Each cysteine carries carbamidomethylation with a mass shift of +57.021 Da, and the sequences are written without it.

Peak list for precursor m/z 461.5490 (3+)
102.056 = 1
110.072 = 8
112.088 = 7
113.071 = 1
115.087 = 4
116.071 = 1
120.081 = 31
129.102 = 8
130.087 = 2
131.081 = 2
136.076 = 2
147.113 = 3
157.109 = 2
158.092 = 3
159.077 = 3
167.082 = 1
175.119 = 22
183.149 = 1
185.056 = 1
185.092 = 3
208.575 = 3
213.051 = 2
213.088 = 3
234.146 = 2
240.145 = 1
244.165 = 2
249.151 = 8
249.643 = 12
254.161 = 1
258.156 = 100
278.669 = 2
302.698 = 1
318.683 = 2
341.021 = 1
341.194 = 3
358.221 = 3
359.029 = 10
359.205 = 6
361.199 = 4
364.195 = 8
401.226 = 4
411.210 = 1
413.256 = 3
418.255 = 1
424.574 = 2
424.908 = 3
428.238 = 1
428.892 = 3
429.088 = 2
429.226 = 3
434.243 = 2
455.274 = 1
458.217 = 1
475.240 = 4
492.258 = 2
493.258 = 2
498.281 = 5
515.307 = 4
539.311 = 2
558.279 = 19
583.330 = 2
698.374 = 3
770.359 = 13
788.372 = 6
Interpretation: FGRNT[Phospho]PDPSRR
How sure: secure, 99%
Chemical formula: C54H88N21O20P
Explained intensity: 71%
Bond coverage: 6 of 10
Source protein: Homoserine O-acetyltransferase (met-5, Q1K8F9)
Protein's organism: Neurospora crassa
Fragment matches:
- immonium R-NH3, 112.09
- immonium F, 120.08
- y1-H2O, 157.11
- y1-NH3, 158.09
- int(PS-H2O), 167.08
- y1, 175.12
- int(PS), 185.09
- int(PD), 213.09
- y4-H2O++, 249.15
- y4-NH3++, 249.64
- y4++, 258.16
- int(PSR), 341.19
- b3, 361.20
- y6++, 364.20
- y3-NH3, 401.23
- y3, 418.26
- p-H3PO4+++, 428.89
- p-H3PO4+++ iso1, 429.23
- b4-NH3, 458.22
- b4, 475.24
- y4-NH3, 498.28
- y4, 515.31
- b5-H3PO4, 558.28
- b7-H3PO4, 770.36

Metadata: Sample from Neurospora crassa. The sample: strain: FGSC 2489; genotype: wild type; medium: Vogel's salts, pre-grown on 2% sucrose; treatment: D-glucose; dose: 2 mM; time: 2 minute; extract: IMAC phosphopeptide enrichment. The protease here was trypsin. Instrument | Q Exactive.